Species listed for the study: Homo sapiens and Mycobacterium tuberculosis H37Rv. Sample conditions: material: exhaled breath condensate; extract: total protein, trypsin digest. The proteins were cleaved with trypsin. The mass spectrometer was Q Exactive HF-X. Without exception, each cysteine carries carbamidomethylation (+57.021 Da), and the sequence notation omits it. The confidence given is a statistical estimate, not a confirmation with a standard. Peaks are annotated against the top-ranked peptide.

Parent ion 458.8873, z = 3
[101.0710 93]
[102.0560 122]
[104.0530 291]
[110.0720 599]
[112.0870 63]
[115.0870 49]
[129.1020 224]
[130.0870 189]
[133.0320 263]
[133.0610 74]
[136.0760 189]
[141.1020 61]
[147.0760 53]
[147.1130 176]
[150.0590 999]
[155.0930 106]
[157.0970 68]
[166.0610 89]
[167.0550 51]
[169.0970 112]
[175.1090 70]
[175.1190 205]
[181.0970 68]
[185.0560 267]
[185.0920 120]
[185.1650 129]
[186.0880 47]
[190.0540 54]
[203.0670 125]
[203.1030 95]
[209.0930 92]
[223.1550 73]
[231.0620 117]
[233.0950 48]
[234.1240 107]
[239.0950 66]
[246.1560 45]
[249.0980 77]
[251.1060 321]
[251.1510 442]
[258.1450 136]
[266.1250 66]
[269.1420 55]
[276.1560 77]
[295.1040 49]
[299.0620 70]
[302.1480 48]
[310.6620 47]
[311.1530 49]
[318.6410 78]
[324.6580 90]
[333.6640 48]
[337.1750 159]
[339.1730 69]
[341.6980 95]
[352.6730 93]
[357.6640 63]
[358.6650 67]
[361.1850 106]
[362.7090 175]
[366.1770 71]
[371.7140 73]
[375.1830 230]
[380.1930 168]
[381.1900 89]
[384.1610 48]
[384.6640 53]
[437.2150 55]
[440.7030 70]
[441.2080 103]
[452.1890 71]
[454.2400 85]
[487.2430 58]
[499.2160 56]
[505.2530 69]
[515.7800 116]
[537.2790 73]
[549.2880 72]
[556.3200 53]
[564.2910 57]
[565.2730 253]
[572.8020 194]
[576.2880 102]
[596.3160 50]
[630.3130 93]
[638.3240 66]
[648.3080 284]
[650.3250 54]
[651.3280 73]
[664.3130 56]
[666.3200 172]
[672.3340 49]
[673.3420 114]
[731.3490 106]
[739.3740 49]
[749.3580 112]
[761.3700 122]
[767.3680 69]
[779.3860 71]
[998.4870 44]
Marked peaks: 147.1130 y1+, 276.1560 y2+, 549.2880 y5+, 664.3130 y6+, 761.3700 y7+, 381.1900 y7++, 515.7800 y9++, 572.8020 y10++, 630.3130 y11++, 231.0620 b2+, 129.1020 y1-H2O+, 130.0870 y1-NH3+, 258.1450 y2-H2O+, 564.2910 y10-NH3++, 203.0670 a2+, 102.0560 imm E, 112.0870 imm R-NH3
Candidates, best first: {"DDNLRPN(+0.98)SSVEK": "probable, 90%"}
Mods: deamidation on N7 | Elemental formula: C55H91N17O24 | Error: -1.6 ppm | Matched intensity: 17% | Backbone bonds with an ion: 8 of 11 | Protein match: Probable acetyl-CoA acyltransferase FadA2 (3-ketoacyl-CoA thiolase) (Beta-ketothiolase) (fadA2, O86361) | Organism: Mycobacterium tuberculosis | Neutral mass: 1373.640 Da | Stretches of unproven order: L4-R5, S8-V10